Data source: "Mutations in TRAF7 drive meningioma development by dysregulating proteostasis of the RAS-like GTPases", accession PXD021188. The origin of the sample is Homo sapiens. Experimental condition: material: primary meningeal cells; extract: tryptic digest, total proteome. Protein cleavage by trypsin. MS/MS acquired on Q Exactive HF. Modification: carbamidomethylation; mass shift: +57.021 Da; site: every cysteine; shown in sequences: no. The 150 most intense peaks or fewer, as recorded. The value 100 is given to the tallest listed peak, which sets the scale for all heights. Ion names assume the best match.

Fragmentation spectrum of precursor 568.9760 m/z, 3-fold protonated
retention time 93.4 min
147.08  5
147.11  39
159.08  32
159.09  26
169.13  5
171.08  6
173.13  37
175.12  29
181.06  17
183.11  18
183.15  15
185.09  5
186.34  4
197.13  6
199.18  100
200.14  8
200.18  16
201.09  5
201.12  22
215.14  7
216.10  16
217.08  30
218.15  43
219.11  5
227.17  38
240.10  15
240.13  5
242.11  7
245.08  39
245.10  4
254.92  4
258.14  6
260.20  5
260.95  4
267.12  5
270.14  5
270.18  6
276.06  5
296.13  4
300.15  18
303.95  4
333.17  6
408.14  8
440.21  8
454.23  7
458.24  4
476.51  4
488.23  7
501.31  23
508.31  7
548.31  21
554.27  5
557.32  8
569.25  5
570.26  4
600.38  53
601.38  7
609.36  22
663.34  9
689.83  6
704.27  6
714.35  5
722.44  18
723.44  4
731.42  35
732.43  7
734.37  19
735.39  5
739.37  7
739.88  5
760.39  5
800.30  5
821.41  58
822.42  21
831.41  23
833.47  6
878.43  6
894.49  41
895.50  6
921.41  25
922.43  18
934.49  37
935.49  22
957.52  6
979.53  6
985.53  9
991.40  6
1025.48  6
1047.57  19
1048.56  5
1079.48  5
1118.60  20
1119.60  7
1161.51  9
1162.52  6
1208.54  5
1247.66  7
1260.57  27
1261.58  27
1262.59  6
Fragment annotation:
y1	147.11
a2	173.13
b2-H2O	183.11
b2	201.12
internal SAV-H2O	240.13
internal SAV	258.14
b3-H2O	270.14
internal AVE	300.15
y5	548.31
y6	663.34
y7	734.37
y8	821.41
y8+i	822.42
y9	934.49
y9+i	935.49
y10	1047.57
y11	1118.60
y11+i	1119.60
y12	1247.66
Top candidate: VTSAVEALLSADSASRK
P(correct): 99%
Modifications: none
Molecular formula: C71H125N21O27
Intensity explained: 27%
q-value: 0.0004
Protein match: Ubiquitin carboxyl-terminal hydrolase 5 (USP5, P45974)
Residues: 147-163
Taxon: Homo sapiens
Precursor neutral mass: 1703.906 Da
Order taken from the database: V1-T2, S3-V5, S13-R16